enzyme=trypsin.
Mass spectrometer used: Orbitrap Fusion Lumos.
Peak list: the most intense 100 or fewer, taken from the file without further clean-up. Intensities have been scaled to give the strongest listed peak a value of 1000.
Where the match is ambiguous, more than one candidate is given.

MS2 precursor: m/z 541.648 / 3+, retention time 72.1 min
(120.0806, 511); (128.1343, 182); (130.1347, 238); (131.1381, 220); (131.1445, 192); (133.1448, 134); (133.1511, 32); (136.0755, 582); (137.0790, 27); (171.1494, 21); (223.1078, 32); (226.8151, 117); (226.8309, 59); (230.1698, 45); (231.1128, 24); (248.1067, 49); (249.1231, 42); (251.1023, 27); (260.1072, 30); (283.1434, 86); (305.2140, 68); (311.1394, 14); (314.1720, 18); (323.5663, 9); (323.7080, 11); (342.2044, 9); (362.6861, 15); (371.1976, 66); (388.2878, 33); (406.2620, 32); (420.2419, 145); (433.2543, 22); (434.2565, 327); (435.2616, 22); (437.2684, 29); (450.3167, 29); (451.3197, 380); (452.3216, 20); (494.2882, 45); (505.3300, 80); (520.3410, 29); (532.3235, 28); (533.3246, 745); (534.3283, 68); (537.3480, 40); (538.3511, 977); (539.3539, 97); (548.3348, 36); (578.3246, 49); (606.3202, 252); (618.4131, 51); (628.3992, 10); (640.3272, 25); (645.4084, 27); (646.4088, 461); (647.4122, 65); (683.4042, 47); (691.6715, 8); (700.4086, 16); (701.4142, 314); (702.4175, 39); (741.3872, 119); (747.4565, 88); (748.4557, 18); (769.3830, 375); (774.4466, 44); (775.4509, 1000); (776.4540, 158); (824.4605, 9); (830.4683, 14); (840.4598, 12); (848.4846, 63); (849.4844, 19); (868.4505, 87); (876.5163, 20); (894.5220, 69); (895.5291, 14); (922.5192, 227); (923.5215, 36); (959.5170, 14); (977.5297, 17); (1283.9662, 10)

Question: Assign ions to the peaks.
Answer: y1 +K[TMTpro] = 451.32, y2 +S = 538.35, y3 +Y = 701.41, y4 +F = 848.48, y5 +E = 977.53, b1 +[TMTpro]-E = 434.26, b2 +V = 533.32, b3 +I = 646.41, b4 +E = 775.45, b5 +F = 922.52, y2-H2O = 520.34, y3-H2O = 683.40, y3-H2O²⁺ = 342.20, y4-H2O = 830.47, y5-H2O = 959.52, b3-H2O = 628.40, a1 = 406.26, a2 = 505.33, a3 = 618.41, a4 = 747.46, a5 = 894.52, internal YS-CO = 223.11, internal YS = 251.10, internal FY-CO = 283.14, internal FY = 311.14, immonium F = 120.08, immonium Y = 136.08, cleaved tag = 305.21, reporter ion = 128.13, reporter ion = 130.13, reporter ion = 131.14, reporter ion = 131.14, reporter ion = 133.14, reporter ion = 133.15, immonium Y 13C = 137.08, b1 13C = 435.26, y1 13C = 452.32, b2 13C = 534.33, y2 13C = 539.35, b3 13C = 647.41, y3 13C = 702.42, a4 13C = 748.46, b4 13C = 776.45, y4 13C = 849.48, a5 13C = 895.53, b5 13C = 923.52

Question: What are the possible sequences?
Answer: [TMTpro]-EVIEFYSK[TMTpro] (0.99)

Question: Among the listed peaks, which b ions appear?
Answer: b1, b2, b3, b4 and b5.

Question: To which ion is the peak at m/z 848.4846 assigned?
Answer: The peak at m/z 848.4846 comes from y4, that is, the last 4 residues (FYSK), charge 1+.